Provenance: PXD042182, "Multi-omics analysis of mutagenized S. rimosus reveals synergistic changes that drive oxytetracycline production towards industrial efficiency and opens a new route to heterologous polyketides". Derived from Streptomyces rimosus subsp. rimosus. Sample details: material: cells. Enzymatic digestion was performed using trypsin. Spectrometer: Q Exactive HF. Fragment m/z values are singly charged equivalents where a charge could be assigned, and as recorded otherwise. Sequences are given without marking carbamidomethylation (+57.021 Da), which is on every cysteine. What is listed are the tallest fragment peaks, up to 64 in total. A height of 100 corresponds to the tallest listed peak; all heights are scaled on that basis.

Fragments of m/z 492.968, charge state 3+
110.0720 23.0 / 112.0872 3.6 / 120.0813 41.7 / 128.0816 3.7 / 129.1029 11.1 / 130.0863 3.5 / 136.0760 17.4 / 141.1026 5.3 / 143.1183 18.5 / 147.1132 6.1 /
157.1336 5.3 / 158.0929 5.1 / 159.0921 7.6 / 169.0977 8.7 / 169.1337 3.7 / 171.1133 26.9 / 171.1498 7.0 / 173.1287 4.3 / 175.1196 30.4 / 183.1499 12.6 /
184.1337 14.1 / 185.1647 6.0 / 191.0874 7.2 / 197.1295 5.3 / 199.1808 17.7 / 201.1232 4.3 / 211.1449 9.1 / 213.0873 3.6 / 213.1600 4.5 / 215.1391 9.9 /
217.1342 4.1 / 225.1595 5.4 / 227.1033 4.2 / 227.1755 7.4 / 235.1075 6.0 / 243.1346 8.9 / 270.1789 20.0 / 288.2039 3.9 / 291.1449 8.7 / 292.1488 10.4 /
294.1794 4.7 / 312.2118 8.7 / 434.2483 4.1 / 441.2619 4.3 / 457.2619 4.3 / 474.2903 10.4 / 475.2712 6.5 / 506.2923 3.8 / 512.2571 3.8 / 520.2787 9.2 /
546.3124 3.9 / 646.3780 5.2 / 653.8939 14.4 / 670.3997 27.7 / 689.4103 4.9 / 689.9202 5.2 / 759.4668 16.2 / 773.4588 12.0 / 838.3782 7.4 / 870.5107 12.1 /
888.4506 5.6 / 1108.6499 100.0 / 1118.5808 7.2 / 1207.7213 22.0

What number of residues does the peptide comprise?
13 residues in total.

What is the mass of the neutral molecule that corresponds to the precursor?
Take the m/z, subtract 1.00728, multiply what remains by 3, and you get 1475.882 Da.

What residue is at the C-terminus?
R, arginine.

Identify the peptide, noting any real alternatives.
VAVVPLIDERPLR 99%

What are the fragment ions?
1108.6499 (y9) | 175.1196 (y1) | 670.3997 (y5) | 171.1133 (b2) | 1207.7213 (y10) | 270.1789 (b3) | 143.1183 (a2) | 653.8939 (y11^2+) | 158.0929 (y1-17) | 689.4103 (y12^2+) | 288.2039 (y2) | 546.3124 (y9-17^2+) | 506.2923 (y8^2+) | 112.0872 (Imm-R-17)

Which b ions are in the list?
b2 and b3.

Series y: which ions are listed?
y1, y2, y5, y8, y9, y10, y11 and y12.